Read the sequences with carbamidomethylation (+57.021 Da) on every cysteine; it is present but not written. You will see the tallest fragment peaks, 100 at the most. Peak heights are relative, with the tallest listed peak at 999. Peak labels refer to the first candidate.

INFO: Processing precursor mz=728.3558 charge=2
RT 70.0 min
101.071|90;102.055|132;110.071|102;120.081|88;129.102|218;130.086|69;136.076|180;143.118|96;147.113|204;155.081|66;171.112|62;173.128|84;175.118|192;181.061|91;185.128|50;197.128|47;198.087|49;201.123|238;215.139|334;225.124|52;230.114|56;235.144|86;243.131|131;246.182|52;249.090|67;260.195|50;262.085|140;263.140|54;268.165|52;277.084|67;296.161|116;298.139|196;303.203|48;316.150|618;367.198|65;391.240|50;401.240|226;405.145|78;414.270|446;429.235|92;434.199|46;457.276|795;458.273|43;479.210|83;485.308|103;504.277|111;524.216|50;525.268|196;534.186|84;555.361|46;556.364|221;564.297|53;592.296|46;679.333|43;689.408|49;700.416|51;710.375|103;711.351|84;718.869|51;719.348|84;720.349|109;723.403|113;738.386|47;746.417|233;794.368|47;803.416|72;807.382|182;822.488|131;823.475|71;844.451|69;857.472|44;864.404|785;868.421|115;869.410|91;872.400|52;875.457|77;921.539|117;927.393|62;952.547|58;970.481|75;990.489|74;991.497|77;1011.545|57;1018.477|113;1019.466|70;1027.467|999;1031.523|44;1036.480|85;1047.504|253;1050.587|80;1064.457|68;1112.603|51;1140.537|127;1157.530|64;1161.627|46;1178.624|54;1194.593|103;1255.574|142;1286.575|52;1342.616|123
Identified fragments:
ion	m/z
E immonium	102.055
Y immonium	136.076
a(2)	173.128
y(1)	175.118
b(2)	201.123
b(3)-H2O	298.139
b(3)	316.150
a(4)	401.240
b(4)	429.235
internal SDIY	479.210
y(4)	504.277
a(5)	564.297
b(5)	592.296
precursor-H2O++	719.348
y(6)	720.349
y(7)	807.382
y(8)	864.404
y(9)	1027.467
b(10)-H2O	1047.504
y(11)	1255.574
y(12)	1342.616
Shortlist:
- ISDIYGSTDISER: almost certain
Chemical formula: C61H98N16O25
Monoisotopic mass: 1454.6889 Da
Error: +5.6 ppm
Matched intensity: 39%
Bond coverage: 9 of 12
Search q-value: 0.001
Observed mass: 1454.697 Da

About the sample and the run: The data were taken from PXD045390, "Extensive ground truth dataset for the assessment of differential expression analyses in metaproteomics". The proteins were cleaved with trypsin. MS2 spectra: HCD, acquired on Orbitrap Exploris 480.